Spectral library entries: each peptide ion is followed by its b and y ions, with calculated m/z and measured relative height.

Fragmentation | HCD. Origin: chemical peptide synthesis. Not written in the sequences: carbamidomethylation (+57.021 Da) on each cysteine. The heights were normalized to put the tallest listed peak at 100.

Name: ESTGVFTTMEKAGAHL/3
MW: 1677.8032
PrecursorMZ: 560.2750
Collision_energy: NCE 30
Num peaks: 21
132.102 25 y1
217.082 8 b2
269.161 18 y2
340.198 3 y3
397.219 7 y4
428.721 6 y8++
468.257 14 y5
474.219 3 b5
479.245 26 y9++
529.769 40 y10++
596.352 13 y6
603.303 100 y11++
652.837 18 y12++
681.348 31 y13++
725.394 22 y7
731.872 10 y14++
775.388 7 y15++
856.435 17 y8
957.482 25 y9
1058.530 14 y10
1205.598 5 y11

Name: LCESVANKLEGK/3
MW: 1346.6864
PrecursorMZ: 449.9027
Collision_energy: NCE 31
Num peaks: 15
147.113 75 y1
204.134 43 y2
274.122 26 b2
333.177 8 y3
380.222 11 y7++
429.756 8 y8++
446.261 22 y4
473.272 19 y9++
537.793 46 y10++
574.356 9 y5
617.808 100 y11++
688.399 18 y6
759.436 51 y7
858.504 10 y8
945.536 27 y9

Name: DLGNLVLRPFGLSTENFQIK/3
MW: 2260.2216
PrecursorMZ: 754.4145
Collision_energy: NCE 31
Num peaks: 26
147.113 42 y1
229.118 83 b2
260.197 30 y2
268.166 9 y4++
286.140 20 b3
325.187 8 y5++
388.255 13 y3
400.183 30 b4
513.267 46 b5
535.324 10 y4
612.335 12 b6
649.367 18 y5
768.912 28 y13++
778.409 11 y6
825.454 95 y14++
874.988 100 y15++
879.457 11 y7
881.520 8 b8
931.530 45 y16++
966.489 36 y8
988.552 17 y17++
1017.063 98 y18++
1079.573 21 y9
1136.595 13 y10
1182.663 10 b11
1380.716 16 y12

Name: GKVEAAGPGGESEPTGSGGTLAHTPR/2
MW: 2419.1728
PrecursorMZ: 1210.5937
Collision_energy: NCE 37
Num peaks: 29
175.119 13 y1
186.124 34 b2
272.172 42 y2
285.192 19 b3
373.219 22 y3
414.235 12 b4
485.272 12 b5
510.278 24 y4
556.309 14 b6
581.315 23 y5
613.330 11 b7
626.326 7 y13++
694.399 11 y6
852.469 5 y8
909.490 15 y9
932.943 6 y20++
996.522 8 y10
1053.544 17 y11
1154.591 5 y12
1169.543 7 b13
1251.644 100 y13
1380.687 13 y14
1467.719 17 y15
1596.761 7 y16
1653.783 7 y17
1710.804 7 y18
1807.857 18 y19
1864.878 23 y20
1935.916 8 y21

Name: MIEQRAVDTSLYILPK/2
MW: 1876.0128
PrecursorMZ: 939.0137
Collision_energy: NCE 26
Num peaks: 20
147.113 7 y1
244.166 100 y2
357.250 24 y3
470.334 4 y4
566.277 7 b10++
622.819 13 b11++
633.397 3 y5
704.350 46 b12++
752.430 20 y13++
760.893 19 b13++
817.435 3 b14++
828.440 3 b7
934.561 24 y8
943.467 36 b8
1044.514 3 b9
1131.546 3 b10
1244.630 18 b11
1407.694 14 b12
1520.778 19 b13
1633.862 44 b14

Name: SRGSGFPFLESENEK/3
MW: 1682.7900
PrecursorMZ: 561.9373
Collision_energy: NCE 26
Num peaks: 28
147.113 2 y1
244.140 1 b2
276.155 2 y2
296.646 4 b6++
303.640 1 y5++
345.172 75 b7++
368.161 1 y6++
390.198 6 y3
418.706 14 b8++
424.703 6 y7++
445.215 4 b5
475.248 11 b9++
519.241 7 y4
539.769 4 b10++
546.764 42 y9++
592.284 100 b6
606.273 44 y5
620.298 1 y10++
689.337 1 b7
692.325 3 y12++
735.316 72 y6
769.350 1 b14++
836.405 61 b8
848.400 54 y7
949.489 7 b9
995.468 18 y8
1078.532 1 b10
1092.521 4 y9

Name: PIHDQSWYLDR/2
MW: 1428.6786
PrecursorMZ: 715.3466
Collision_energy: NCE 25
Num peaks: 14
175.119 11 y1
211.144 6 b2
348.203 7 b3
463.230 8 b4
566.293 5 y4
591.289 6 b5
610.278 100 y9++
666.820 11 y10++
752.373 4 y5
839.405 11 y6
967.463 16 y7
1082.490 22 y8
1140.547 4 b9
1219.549 8 y9